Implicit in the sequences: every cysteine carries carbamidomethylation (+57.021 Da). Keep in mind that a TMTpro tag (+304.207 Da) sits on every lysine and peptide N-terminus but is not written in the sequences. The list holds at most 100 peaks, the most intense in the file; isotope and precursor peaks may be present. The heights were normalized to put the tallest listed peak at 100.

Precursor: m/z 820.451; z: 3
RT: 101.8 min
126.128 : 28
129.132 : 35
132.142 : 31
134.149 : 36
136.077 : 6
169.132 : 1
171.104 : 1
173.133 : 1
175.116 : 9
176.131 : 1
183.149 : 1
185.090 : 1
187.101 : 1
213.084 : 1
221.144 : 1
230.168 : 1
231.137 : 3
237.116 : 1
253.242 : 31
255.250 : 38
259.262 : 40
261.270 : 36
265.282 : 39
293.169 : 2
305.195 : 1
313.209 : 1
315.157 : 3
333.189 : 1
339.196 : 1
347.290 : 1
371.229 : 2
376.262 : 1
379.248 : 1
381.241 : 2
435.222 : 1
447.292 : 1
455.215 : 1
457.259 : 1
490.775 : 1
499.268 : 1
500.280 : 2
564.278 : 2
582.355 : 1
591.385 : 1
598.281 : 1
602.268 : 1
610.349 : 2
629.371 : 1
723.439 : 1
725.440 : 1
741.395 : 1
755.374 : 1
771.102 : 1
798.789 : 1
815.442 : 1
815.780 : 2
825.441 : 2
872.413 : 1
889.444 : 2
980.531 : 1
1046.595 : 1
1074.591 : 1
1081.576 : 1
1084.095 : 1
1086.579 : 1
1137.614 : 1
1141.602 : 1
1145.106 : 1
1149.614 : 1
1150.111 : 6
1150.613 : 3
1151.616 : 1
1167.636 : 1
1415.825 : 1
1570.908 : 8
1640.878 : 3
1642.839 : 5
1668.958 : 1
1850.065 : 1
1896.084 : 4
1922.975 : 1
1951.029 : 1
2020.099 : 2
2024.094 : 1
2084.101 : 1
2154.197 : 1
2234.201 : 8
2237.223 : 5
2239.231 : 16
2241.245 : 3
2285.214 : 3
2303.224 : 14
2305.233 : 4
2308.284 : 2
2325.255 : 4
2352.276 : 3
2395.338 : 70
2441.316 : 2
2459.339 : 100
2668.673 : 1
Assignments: y1 +R (175.116), y4 +EM[Oxidation]L (564.278), y7 +PLD (889.444), y15 (2084.101), b2 +AA (447.292), b3 +Y (610.349), b4 +L (723.439), b6 +QE (980.531), b7 +T (1081.576), b9 +GK (1570.908), b12 +PLD (1896.084), b14++ +EM[Oxidation] (1086.579), b15 +L (2285.214), y4-CH4SO (500.280), y7-CH4SO (825.441), y7-NH3 (872.413), y10-CH4SO (1415.825), y15-CH4SO (2020.099), a3 (582.355), precursor (2459.339), imm(Y) (136.077), tag reporter (126.128), tag reporter (129.132), tag reporter (132.142), tag reporter (134.149)
Interpretation: AAYLQETGKPLDEM[Oxidation]LR (0.90)
Modifications: oxidation on M14
Monoisotopic mass: 2458.3387 Da
Explained intensity: 42%
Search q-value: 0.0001
Precursor neutral mass: 2458.331 Da
Residues the ladder does not order: Q5-E6, G8-K9, P10-D12, E13-M14

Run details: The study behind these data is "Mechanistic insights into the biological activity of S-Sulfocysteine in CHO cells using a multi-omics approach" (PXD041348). Source species: Cricetulus griseus. The sample: run type: fraction series; strain: CHO-K1 GS; material: cells; extract: tryptic peptides, high pH reversed-phase fraction; fraction: fraction 3. The peptides result from digestion with trypsin. Recorded on timsTOF Pro.